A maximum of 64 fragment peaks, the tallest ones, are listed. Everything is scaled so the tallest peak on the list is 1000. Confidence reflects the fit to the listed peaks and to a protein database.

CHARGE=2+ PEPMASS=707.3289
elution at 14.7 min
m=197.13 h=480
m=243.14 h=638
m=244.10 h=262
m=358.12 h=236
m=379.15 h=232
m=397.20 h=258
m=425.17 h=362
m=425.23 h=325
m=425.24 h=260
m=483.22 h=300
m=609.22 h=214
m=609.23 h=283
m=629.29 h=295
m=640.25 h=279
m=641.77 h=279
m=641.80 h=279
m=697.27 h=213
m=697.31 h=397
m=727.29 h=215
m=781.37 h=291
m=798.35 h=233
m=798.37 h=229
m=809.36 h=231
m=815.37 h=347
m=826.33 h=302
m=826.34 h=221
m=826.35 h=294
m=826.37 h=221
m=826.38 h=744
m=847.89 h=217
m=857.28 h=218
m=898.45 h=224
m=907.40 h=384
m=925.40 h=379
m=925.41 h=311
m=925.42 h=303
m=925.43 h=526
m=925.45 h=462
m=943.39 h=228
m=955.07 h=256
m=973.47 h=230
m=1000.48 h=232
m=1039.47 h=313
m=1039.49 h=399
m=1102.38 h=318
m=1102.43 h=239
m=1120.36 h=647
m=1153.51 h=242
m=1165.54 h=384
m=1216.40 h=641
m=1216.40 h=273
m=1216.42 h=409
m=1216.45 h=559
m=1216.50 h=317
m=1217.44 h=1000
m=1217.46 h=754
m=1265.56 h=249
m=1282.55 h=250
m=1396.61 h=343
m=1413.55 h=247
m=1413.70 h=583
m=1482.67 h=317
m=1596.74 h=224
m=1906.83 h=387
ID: VPAEGENEVNNEL
P(correct): 99%
Monoisotopic mass: 1412.6420 Da | Intensity explained: 18% | Backbone bonds with an ion: 8 of 12 | Species: Homo sapiens | Precursor neutral mass: 1412.643 Da | Residues whose order the peaks leave open: V1-P2, A3-E4, G5-N7
Interpreted peaks: 197.13: b_2 | 397.20: b_4 | 697.31: b_7 | 826.35: b_8 | 925.42: b_9 | 1039.47: b_10 | 1153.51: b_11 | 1282.55: b_12 | 243.14: y_2-H2O | 943.39: y_8-NH3 | 907.40: b_9-H2O | 798.35: a_8

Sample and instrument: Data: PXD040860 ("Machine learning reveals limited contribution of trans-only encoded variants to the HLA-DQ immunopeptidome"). The analysed material came from Homo sapiens. Take into account that no protease digestion was applied to these peptides. Mass spectrometer: TripleTOF 5600.